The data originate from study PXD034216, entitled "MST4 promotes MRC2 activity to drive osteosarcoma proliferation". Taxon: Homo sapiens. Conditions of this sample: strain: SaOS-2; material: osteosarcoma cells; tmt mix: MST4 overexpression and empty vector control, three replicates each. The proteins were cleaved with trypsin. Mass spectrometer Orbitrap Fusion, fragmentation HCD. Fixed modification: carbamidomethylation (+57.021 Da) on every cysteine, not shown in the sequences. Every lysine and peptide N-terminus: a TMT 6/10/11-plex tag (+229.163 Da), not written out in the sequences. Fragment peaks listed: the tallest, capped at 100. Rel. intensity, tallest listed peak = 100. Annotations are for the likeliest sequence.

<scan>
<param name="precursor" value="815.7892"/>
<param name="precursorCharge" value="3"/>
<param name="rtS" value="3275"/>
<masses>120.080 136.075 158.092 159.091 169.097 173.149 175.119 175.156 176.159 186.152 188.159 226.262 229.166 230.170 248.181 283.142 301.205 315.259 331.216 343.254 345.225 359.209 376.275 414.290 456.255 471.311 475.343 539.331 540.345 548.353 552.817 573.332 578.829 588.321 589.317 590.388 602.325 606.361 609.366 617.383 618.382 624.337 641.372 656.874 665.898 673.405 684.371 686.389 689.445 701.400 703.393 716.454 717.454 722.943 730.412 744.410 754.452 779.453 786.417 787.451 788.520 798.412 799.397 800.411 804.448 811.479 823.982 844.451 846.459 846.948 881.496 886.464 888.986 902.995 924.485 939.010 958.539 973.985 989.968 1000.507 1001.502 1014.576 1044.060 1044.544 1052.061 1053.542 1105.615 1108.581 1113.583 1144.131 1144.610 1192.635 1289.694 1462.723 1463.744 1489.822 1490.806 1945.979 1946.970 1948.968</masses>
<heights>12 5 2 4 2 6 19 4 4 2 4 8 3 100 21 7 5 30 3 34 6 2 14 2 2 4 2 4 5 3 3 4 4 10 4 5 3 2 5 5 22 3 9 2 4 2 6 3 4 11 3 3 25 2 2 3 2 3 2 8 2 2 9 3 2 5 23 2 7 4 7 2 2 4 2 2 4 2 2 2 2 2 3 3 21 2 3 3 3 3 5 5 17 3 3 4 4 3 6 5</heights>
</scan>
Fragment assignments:
  175.119 y1
  641.372 y6
  754.452 y7
  811.479 y8
  958.539 y9
  1105.615 y10
  1192.635 y11
  1289.694 y12
  823.982 y13^2
  881.496 y14^2
  939.010 y15^2
  1052.061 y17^2
  343.254 b1
  684.371 b4
  799.397 b5
  578.829 b6^2
  744.410 b9^2
  846.459 b11^2
  902.995 b12^2
  1044.060 b15^2
  158.092 y1-NH3
  456.255 y4-NH3
  624.337 y6-NH3
  588.321 y11-NH3^2
  315.259 a1
  283.142 internal PAN
  120.080 F immonium
  230.170 tag ion
Rank 1: IPEDDKPSFFGLPANIAR (prob. 99%)
Mods: only the fixed ones
Elemental formula: C107[13C]8H179N25[15N]2O31
Monoisotopic mass: 2444.3469 Da
Intensity explained: 52%
Species: Homo sapiens
Residues whose order the peaks leave open: P2-E3, P13-N15, I16-A17